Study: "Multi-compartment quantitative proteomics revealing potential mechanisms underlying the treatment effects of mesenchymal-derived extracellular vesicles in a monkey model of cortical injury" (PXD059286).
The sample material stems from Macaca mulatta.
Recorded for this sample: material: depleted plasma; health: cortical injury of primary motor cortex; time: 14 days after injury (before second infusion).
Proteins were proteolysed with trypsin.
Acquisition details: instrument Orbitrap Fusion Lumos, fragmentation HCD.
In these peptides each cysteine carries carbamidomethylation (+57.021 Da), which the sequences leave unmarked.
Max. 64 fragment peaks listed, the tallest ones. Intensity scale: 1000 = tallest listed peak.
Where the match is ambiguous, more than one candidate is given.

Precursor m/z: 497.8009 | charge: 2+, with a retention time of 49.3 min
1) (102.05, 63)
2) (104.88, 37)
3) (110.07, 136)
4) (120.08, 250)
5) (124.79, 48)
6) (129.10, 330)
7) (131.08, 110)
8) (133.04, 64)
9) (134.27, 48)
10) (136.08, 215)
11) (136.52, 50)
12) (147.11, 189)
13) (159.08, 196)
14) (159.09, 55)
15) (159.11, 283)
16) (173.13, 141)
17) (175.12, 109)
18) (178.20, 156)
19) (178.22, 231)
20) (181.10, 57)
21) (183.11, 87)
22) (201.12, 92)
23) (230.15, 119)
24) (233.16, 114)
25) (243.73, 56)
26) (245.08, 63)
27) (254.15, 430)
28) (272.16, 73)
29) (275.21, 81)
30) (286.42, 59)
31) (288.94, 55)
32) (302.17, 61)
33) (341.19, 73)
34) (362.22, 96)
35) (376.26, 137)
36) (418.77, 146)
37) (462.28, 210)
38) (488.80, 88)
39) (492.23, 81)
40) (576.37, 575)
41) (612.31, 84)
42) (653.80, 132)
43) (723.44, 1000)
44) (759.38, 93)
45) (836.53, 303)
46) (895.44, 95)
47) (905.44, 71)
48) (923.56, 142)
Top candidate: ASLFSITKK [firm]
Monoisotopic mass: 993.5859 Da; Precursor mass error: +1.4 ppm; Share of listed intensity explained: 65%; Bond coverage: 7 of 8; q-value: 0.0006; From protein: Plasminogen (PLG, P12545); Protein positions: 31-39; Precursor neutral mass: 993.587 Da
Peak labels:
120.08 → immonium F
129.10 → y1-H2O
131.08 → a2
147.11 → y1
159.08 → b2
173.13 → int SL-CO
183.11 → int SL-H2O
201.12 → int SL
230.15 → int TK
254.15 → b3-H2O
272.16 → b3
275.21 → y2
362.22 → y6++
376.26 → y3
418.77 → y7++
462.28 → y8++
488.80 → parent-H2O++
576.37 → y5
723.44 → y6
836.53 → y7
923.56 → y8